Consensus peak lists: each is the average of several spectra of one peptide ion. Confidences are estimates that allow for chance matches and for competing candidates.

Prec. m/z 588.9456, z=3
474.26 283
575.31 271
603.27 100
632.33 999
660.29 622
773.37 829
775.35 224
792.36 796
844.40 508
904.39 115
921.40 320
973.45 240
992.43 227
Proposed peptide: KDFPDGIAEC[Carbamidomethyl]GTDALR - 99%
Calculated monoisotopic mass: 1763.8148 Da; Bonds covered: 8 of 15
Annotated peaks: 474.26 = y4 | 575.31 = y5 +T | 632.33 = y6 +G | 792.36 = y7 +C[Carbamidomethyl] | 921.40 = y8 +E | 992.43 = y9 +A | 603.27 = b5 | 660.29 = b6 +G | 773.37 = b7 +I | 844.40 = b8 +A | 973.45 = b9 +E

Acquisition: The sample material stems from Zea mays. Method used for fragmentation: CID.